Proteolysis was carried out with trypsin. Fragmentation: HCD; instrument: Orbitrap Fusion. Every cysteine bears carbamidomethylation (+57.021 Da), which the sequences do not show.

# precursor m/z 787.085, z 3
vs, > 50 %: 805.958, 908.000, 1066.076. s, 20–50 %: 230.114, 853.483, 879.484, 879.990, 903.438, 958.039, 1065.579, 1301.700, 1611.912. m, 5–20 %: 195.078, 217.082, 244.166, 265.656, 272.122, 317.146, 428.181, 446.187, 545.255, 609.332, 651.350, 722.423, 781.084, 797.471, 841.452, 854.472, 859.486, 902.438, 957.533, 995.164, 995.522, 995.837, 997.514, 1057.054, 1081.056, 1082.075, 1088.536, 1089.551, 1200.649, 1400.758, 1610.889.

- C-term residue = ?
  It is arginine (R).

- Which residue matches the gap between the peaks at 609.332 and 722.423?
  A gap of 113.091 fits leucine or isoleucine (L/I), residue mass 113.084.

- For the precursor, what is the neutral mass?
  2358.233 Da = 3 × (m/z − 1.00728).

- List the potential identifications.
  {"TQSEVGFPLVTNQVHLSLFSR": "99%"}

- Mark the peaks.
  y14(2+) 805.958; y19(2+) M+1 1066.076; y16(2+) 908.000; b2 230.114; y19(2+) 1065.579; y11 1301.700; y17(2+) M+1 958.039; y15(2+) M+1 879.990; y15(2+) 879.484; y17(2+) 957.533; y7 859.486; y14 1610.889; y19-17(2+) 1057.054; b4 446.187; precursor-18(3+) 781.084; y5 609.332; b4-18 428.181; b5 545.255; y6 722.423; y11(2+) 651.350; y12 1400.758; b3 317.146; y10 1200.649; y7-18 841.452; int(SE) 217.082

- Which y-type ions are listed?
  y5, y6, y7, y10, y11, y12, y14, y15, y16, y17 and y19.

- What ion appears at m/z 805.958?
  The signal at m/z 805.958 is annotated y14(2+): the last 14 residues (PLVTNQVHLSLFSR), charge 2+.

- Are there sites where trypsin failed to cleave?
  No missed sites.